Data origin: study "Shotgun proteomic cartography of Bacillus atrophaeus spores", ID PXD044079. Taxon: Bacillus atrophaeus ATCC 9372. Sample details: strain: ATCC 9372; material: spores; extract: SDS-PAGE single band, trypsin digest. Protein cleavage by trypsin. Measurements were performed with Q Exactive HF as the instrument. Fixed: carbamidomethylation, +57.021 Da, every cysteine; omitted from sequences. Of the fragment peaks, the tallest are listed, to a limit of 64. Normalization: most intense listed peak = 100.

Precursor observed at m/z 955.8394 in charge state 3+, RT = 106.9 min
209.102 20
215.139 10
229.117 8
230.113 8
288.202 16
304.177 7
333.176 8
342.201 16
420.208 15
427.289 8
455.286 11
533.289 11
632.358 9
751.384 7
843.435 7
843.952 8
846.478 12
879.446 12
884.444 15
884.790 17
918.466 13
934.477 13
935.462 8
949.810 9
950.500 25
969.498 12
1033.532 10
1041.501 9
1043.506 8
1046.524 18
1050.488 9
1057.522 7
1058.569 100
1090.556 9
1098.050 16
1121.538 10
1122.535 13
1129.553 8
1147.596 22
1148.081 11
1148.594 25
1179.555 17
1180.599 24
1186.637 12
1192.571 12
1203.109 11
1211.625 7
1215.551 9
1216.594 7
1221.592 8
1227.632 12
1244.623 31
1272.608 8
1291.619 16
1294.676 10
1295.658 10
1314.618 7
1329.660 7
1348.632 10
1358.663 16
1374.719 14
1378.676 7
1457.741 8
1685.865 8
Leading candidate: LTTQQVEKDFTSLGMKPDTIVLSGEK
Match confidence: 99%
Could also be: none found
Formula: C125H209N31O43S
Theoretical neutral mass: 2864.4841 Da
Error: +4.3 ppm
Explained intensity: 34%
Backbone bonds with an ion: 15 of 25
Protein match: Multifunctional fusion protein (secD, A0ABN3ZG29)
Residues: 496-521
Stretches of unproven order: L1-T2, T3-Q4, D9-S12, G14-K16, P17-D18, T19-I20, E25-K26
Identified fragments:
m/z 215.139: b2
m/z 333.176: y3
m/z 420.208: y4
m/z 427.289: internal TIVL
m/z 533.289: y5
m/z 632.358: y6
m/z 846.478: y8
m/z 949.810: p-H2O(3+)
m/z 969.498: y18(2+)
m/z 1033.532: y19(2+)
m/z 1058.569: y10
m/z 1098.050: y20(2+)
m/z 1147.596: y21(2+)
m/z 1203.109: y22-NH3(2+)
m/z 1211.625: y22(2+)
m/z 1295.658: b24(2+)
m/z 1374.719: y13
m/z 1378.676: b12